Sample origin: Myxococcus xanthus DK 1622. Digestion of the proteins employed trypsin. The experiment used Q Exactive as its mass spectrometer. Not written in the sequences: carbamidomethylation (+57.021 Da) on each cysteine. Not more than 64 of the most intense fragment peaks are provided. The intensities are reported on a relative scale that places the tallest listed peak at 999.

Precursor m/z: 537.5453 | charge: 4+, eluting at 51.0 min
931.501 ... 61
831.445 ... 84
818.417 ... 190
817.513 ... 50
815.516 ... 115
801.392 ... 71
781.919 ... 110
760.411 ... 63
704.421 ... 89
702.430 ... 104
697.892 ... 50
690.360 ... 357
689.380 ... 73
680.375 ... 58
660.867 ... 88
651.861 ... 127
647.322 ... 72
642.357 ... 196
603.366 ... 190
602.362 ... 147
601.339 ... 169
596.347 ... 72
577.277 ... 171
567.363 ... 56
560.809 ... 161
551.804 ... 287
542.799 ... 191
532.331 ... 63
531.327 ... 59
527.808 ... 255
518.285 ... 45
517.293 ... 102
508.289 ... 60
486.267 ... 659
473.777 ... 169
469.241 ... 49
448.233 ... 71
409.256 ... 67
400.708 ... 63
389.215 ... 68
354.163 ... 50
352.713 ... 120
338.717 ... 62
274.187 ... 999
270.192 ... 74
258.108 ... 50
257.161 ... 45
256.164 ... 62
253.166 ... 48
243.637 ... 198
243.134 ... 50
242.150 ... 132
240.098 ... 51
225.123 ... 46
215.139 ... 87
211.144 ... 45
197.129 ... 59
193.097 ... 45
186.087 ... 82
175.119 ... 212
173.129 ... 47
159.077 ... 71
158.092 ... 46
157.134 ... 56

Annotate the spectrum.
175.119 [y1 +R] | 274.187 [y2 +V] | 389.215 [y3 +D] | 486.267 [y4 +P] | 243.637 [y4(2+)] | 642.357 [y6 +GV] | 270.192 [b2 +LR] | 567.363 [b5 +PSL] | 704.421 [b6 +H] | 352.713 [b6(2+)] | 409.256 [b7(2+) +L] | 473.777 [b8(2+) +E] | 517.293 [b9(2+) +S] | 560.809 [b10(2+) +S] | 660.867 [b12(2+) +VT] | 689.380 [b13(2+) +G] | 781.919 [b15(2+) +QG] | 831.445 [b16(2+) +V] | 158.092 [y1-17] | 257.161 [y2-17] | 469.241 [y4-17] | 253.166 [b2-17] | 508.289 [b9-18(2+)] | 551.804 [b10-18(2+)] | 601.339 [b11-18(2+)] | 651.861 [b12-18(2+)] | 680.375 [b13-18(2+)] | 159.077 [int(TG)] | 186.087 [int(GQ)] | 197.129 [int(VP)] | 215.139 [int(LE-28)] | 225.123 [int(LE-18)] | 243.134 [int(LE)]

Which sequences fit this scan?
  LRPSLHLESSVTGQGVPDVR 0.99

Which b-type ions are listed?
b2, b5, b6, b7, b8, b9, b10, b12, b13, b15 and b16.